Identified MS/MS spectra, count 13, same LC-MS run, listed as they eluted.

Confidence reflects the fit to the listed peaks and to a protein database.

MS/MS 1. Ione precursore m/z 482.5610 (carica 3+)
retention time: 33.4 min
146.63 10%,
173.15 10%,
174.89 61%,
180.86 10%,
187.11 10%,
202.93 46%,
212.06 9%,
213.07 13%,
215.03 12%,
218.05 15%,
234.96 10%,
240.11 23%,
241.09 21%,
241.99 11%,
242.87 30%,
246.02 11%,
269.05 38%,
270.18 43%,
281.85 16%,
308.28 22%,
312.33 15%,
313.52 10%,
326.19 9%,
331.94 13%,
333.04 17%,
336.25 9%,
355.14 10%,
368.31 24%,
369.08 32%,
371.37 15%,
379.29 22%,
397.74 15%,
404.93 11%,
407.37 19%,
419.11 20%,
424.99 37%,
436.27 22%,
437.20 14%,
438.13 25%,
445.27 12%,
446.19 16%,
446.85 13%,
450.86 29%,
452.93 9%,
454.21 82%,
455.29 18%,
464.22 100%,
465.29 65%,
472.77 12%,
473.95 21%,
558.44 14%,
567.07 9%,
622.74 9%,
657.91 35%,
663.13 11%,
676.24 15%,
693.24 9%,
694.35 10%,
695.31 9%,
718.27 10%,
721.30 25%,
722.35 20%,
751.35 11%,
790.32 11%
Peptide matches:
* MAENQYYGTGRR	0.90
Peak labels: 174.89: y1+ or a2+, 202.93: b2+, 355.14: y6++, 369.08: b6++, 446.19: b4+, 450.86: b7++, 657.91: y11++

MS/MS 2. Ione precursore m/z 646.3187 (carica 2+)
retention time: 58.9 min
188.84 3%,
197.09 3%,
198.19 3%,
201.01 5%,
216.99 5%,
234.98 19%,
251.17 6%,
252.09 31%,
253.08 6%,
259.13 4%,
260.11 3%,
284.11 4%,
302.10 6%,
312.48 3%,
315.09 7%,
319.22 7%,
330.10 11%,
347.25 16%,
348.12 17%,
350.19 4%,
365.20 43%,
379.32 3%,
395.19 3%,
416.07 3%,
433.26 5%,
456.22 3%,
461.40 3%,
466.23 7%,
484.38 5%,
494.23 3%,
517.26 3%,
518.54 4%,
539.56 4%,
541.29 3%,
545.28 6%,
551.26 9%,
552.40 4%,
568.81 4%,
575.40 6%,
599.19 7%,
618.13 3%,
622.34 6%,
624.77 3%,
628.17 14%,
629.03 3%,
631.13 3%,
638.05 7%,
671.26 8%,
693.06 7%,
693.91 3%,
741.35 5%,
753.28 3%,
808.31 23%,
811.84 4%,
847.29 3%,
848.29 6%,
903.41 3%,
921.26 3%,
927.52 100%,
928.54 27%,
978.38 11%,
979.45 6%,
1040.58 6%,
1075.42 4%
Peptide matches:
* AELGLDAAGM[+15.9949]EAK	0.99
Peak labels: 330.10: y3-NH3+, 347.25: y3+ or y7++, 456.22: a5+, 466.23: b5-H2O+, 484.38: b5+, 494.23: y4+, 551.26: y5+, 552.40: y5+ iso1, 599.19: b6+, 622.34: y6+, 741.35: b8+, 808.31: y8+, 903.41: y9-H2O+, 921.26: y9+, 927.52: b10-H2O+, 928.54: b10-H2O+ iso1, 978.38: y10+, 979.45: y10+ iso1

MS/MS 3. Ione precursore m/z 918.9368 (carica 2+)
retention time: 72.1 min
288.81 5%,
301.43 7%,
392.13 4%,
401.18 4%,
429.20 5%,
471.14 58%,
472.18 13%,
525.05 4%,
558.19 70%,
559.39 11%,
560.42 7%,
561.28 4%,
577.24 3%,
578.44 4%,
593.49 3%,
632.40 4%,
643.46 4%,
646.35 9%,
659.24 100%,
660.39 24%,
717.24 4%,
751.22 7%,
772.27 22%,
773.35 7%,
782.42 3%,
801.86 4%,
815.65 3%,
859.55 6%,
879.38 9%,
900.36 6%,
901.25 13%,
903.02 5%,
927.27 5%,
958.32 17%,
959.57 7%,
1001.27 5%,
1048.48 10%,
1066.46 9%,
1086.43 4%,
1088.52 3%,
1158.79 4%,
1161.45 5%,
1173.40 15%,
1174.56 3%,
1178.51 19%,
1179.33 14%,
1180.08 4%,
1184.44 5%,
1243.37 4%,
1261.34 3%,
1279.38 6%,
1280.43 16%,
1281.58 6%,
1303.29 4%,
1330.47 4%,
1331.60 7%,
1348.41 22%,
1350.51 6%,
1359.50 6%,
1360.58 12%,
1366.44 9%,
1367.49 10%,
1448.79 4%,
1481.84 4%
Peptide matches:
* TAM[+15.9949]ASGESQWITSPQAR	0.99
Peak labels: 471.14: y4+, 472.18: y4+ iso1, 558.19: y5+, 559.39: y5+ iso1, 646.35: b7-H2O+, 659.24: y6+, 660.39: y6+ iso1, 751.22: b8+, 772.27: y7+, 773.35: y7+ iso1, 879.38: b9+, 958.32: y8+, 1048.48: b10-NH3+, 1086.43: y9+, 1161.45: b11-NH3+, 1173.40: y10+, 1174.56: y10+ iso1, 1178.51: b11+, 1179.33: b11+ iso1, 1261.34: b12-H2O+, 1279.38: b12+, 1348.41: b13-H2O+, 1359.50: y12+, 1366.44: b13+

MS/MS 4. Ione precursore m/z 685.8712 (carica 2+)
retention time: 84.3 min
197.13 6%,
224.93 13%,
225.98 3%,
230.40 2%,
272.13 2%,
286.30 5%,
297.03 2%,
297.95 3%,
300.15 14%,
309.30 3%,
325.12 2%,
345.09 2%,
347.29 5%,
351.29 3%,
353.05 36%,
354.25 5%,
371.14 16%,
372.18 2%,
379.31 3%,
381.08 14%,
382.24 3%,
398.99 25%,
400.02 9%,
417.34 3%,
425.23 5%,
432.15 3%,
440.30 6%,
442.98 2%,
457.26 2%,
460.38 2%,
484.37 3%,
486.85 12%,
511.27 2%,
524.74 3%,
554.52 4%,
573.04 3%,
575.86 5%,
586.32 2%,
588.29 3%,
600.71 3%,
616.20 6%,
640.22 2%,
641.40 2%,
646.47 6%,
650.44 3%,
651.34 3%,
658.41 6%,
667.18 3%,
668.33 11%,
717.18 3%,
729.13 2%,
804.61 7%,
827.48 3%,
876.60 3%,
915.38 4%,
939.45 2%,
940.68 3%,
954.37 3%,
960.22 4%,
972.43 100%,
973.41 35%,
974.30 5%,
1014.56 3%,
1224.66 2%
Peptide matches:
* ELGVPASAADITAR	0.99
Peak labels: 224.93: b2-H2O+, 272.13: a3+, 300.15: b3+, 347.29: y3+, 371.14: a4+, 381.08: b4-H2O+, 382.24: b4-H2O+ iso1, 398.99: b4+, 400.02: b4+ iso1, 460.38: y4+, 486.85: y10++, 646.47: y6+, 972.43: y10+, 973.41: y10+ iso1, 1224.66: y13-NH3+

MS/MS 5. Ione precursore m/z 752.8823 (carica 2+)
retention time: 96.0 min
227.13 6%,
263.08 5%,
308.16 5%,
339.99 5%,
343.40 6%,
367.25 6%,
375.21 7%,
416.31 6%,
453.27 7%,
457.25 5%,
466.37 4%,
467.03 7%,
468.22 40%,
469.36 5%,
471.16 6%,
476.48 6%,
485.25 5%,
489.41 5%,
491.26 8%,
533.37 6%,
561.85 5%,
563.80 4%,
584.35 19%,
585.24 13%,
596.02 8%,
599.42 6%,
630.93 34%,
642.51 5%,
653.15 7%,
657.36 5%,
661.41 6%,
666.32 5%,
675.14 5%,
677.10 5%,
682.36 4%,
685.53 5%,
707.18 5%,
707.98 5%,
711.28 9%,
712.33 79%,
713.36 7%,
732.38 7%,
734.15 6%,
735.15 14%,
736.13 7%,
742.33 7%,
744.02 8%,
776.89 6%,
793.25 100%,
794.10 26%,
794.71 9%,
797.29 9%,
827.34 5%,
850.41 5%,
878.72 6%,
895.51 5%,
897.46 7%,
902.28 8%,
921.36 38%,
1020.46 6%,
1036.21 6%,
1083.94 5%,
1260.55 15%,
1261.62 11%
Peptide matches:
* MLPELQPYTQER	0.90
Peak labels: 227.13: b2-H2O+, 453.27: b4-H2O+, 471.16: b4+, 584.35: b5+, 630.93: y10++, 712.33: b6+, 713.36: b6+ iso1, 744.02: precursor-H2O++, 793.25: y6+, 794.10: y6+ iso1, 921.36: y7+, 1260.55: y10+, 1261.62: y10+ iso1

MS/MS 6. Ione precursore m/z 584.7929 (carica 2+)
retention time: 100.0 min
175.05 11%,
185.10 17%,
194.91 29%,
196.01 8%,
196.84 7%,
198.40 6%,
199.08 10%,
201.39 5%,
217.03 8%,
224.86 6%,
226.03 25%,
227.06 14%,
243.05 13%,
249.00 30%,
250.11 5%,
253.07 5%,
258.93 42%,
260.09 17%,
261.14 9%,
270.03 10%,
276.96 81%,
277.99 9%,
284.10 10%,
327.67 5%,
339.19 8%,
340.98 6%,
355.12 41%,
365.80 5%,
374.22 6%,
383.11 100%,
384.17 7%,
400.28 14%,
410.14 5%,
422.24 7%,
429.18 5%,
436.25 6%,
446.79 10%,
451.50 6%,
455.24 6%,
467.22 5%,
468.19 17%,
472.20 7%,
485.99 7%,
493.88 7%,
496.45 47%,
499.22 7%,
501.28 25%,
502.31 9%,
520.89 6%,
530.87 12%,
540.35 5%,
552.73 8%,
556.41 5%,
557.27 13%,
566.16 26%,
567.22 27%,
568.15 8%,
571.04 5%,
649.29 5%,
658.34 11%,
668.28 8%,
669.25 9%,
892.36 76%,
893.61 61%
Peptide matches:
* M[+15.9949]EPFFPSGLK	0.99
Peak labels: 243.05: y2-NH3+, 249.00: a2+, 258.93: b2-H2O+, 276.96: b2+, 374.22: b3+, 446.79: y8++, 501.28: y5+, 502.31: y5+ iso1, 668.28: b5+, 892.36: y8+

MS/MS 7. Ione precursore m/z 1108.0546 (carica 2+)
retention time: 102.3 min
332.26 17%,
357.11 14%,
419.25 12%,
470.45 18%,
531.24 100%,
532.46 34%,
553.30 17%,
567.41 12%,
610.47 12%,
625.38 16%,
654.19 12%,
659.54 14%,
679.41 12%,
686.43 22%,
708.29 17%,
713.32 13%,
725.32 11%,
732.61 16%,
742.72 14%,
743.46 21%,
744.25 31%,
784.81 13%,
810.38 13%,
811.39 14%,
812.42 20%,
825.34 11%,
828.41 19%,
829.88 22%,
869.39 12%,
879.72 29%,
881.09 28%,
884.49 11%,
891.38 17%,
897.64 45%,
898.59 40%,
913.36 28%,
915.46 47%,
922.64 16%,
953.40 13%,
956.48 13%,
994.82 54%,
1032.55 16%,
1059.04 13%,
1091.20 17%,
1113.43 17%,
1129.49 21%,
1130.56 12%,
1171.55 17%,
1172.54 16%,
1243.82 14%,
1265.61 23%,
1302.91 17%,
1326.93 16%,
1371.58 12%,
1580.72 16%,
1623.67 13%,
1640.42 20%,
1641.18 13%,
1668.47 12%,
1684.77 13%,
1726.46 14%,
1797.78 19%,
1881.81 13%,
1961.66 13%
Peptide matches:
* VEVETPEENTGDVIGDLSRR	0.90
Peak labels: 531.24: y4+, 829.88: y15++, 913.36: b8+, 915.46: y8+, 1171.55: y11-NH3+, 1172.54: y11-NH3+ iso1, 1371.58: a13+, 1684.77: b16+, 1797.78: b17+

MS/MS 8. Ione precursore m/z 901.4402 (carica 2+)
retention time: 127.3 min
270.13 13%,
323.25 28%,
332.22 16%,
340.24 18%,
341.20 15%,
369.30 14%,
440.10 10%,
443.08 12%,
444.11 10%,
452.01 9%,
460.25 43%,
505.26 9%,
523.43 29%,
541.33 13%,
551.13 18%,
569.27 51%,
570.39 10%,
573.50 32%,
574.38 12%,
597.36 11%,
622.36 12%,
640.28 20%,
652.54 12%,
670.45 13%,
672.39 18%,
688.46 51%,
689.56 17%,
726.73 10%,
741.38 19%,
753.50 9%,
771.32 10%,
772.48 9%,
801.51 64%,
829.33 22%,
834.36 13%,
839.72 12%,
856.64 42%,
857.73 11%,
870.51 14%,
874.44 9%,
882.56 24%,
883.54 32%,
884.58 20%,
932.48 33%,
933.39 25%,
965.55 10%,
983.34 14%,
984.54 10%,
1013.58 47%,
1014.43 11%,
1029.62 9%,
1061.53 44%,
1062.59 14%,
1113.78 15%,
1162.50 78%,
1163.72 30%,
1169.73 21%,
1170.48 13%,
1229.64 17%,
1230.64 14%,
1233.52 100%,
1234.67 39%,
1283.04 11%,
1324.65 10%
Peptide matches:
* EAPDGVATEMLDEGLVR	0.99
Peak labels: 270.13: a3+, 369.30: y3-H2O+, 541.33: a6+, 569.27: b6+, 570.39: b6+ iso1, 573.50: y5+, 574.38: y5+ iso1, 622.36: b7-H2O+, 640.28: b7+, 688.46: y6+, 689.56: y6+ iso1, 741.38: b8+, 801.51: y7+ or y15++, 870.51: b9+, 932.48: y8+, 933.39: y8+ iso1, 983.34: b10-H2O+, 984.54: b10-H2O+ iso1, 1061.53: y9+, 1062.59: y9+ iso1, 1162.50: y10+, 1229.64: b12+, 1230.64: b12+ iso1, 1233.52: y11+, 1234.67: y11+ iso1

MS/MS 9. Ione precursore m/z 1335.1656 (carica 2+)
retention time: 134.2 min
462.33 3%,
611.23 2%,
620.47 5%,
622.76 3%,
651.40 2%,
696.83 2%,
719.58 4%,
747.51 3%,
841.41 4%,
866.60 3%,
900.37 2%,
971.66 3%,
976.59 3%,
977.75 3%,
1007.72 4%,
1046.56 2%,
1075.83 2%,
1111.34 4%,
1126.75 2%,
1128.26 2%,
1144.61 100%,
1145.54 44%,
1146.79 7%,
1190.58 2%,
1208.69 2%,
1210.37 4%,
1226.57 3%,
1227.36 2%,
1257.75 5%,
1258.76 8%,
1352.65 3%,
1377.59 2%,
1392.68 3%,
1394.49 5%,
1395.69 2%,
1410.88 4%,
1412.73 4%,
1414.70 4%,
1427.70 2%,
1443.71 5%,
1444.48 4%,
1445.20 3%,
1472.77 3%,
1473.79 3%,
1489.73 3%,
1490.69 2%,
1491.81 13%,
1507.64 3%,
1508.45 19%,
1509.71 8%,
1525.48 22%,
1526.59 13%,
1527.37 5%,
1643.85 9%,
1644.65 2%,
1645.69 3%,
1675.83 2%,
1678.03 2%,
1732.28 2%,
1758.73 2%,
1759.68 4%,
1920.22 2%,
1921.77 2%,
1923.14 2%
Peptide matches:
* DAFVSNNYDSLDALPAGSIVGTSSLR	0.90
Peak labels: 462.33: y4+, 620.47: y6+, 719.58: y7+, 976.59: y10+, 1075.83: y21++, 1126.75: y12-H2O+, 1144.61: y12+, 1145.54: y12+ iso1, 1208.69: b11-H2O+, 1226.57: b11+, 1257.75: y13+, 1394.49: b13-H2O+, 1412.73: b13+, 1443.71: y15+, 1507.64: b14-H2O+, 1508.45: b14-NH3+, 1525.48: b14+, 1526.59: b14+ iso1, 1643.85: y17+, 1644.65: y17+ iso1, 1675.83: b16-H2O+

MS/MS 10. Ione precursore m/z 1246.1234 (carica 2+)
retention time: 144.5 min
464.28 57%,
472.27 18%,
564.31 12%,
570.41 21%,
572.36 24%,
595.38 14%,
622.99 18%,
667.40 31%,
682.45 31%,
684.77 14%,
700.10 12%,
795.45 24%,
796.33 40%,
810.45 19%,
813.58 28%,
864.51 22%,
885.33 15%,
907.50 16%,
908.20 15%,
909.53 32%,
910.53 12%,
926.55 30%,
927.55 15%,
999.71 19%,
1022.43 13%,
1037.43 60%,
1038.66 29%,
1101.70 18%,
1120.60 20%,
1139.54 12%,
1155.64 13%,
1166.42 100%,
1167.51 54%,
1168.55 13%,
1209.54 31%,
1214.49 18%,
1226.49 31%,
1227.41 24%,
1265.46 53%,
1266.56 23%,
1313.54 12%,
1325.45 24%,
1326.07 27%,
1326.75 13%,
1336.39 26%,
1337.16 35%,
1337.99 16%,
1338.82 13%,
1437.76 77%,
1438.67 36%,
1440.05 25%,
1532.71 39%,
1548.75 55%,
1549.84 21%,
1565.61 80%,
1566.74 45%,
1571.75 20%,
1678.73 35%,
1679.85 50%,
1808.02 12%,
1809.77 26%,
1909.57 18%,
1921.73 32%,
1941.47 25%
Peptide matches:
* NQVDINEIQTAVENQLMSGPYK	0.99
Peak labels: 464.28: y4+, 570.41: b5+, 682.45: y6+, 795.45: y7+, 796.33: b7-NH3+, 908.20: b8-H2O+, 926.55: b8+, 927.55: b8+ iso1, 1037.43: y9+, 1155.64: b10+, 1166.42: y10+, 1167.51: y10+ iso1, 1209.54: b11-NH3+, 1226.49: b11+, 1227.41: b11+ iso1, 1265.46: y11+, 1266.56: y11+ iso1, 1325.45: b12+, 1336.39: y12+, 1437.76: y13+, 1438.67: y13+ iso1, 1565.61: y14+, 1566.74: y14+ iso1, 1678.73: y15+, 1808.02: y16+, 1809.77: b16+, 1921.73: y17+

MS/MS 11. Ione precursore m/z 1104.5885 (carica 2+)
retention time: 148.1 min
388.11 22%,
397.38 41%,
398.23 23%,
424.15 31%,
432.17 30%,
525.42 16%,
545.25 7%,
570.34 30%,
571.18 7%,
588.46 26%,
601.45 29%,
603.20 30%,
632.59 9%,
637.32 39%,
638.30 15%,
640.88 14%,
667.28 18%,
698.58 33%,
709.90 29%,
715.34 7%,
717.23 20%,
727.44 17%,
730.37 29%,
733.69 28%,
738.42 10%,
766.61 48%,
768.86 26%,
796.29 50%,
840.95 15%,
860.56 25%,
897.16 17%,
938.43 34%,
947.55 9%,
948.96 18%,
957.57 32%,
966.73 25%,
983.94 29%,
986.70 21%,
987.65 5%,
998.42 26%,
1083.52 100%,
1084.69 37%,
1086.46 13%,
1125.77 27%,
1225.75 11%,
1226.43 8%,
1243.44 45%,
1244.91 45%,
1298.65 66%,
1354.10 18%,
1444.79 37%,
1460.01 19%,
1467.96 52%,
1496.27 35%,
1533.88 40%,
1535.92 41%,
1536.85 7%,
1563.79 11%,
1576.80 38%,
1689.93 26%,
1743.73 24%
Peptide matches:
* [-17.0265]-QLLAEVQSIC[+57.0215]PPGVTIMNVR	0.90
Peak labels: 388.11: y3+, 637.32: b6+, 638.30: b6+ iso1, 715.34: y6-H2O+, 947.55: b9-H2O+, 986.70: y9+, 987.65: y9+ iso1, 1083.52: y10+, 1084.69: y10+ iso1, 1226.43: y11-NH3+, 1243.44: y11+, 1576.80: b15+, 1689.93: b16+

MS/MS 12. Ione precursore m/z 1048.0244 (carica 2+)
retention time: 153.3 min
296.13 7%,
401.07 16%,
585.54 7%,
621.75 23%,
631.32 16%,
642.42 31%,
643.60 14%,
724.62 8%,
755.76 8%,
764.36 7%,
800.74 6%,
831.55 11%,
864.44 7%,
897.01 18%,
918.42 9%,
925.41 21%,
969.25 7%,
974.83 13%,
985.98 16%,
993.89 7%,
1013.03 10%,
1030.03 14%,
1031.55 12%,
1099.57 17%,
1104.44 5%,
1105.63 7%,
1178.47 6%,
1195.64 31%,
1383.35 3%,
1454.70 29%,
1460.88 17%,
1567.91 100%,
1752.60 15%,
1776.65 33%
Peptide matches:
* [-17.0265]-QC[+57.0215]EYAAADVWYLLPITAK	0.90
Peak labels: 401.07: b3+, 642.42: y6+, 643.60: y6+ iso1, 755.76: y7+, 864.44: a8+, 918.42: y8+, 1104.44: y9+, 1460.88: y13+, 1776.65: b15+

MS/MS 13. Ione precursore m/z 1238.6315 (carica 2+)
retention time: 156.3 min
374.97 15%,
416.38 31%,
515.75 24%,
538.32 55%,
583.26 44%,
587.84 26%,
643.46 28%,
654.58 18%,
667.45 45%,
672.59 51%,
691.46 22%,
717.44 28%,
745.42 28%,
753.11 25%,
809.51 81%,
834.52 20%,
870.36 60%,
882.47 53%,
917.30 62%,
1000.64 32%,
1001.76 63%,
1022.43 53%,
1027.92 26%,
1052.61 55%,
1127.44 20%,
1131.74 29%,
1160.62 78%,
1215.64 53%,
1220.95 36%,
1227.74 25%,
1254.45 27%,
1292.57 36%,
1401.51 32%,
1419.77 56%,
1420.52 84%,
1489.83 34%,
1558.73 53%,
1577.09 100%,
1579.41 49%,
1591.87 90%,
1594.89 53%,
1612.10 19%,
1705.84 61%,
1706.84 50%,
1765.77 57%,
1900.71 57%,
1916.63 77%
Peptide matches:
* VDTGSVLVESAGETMNNIVNAVTR	0.90
Peak labels: 654.58: b7-H2O+, 672.59: b7+, 745.42: y14++, 882.47: b9-H2O+, 1000.64: y9+, 1052.61: y20++, 1131.74: y10+, 1489.83: y14+, 1577.09: y15+, 1705.84: y16+, 1706.84: y16+ iso1

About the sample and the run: Sample from Escherichia coli. The protease here was trypsin. Run on LTQ Orbitrap Elite, fragmented with CID. The fragment scans are low resolution (about ±0.5 m/z).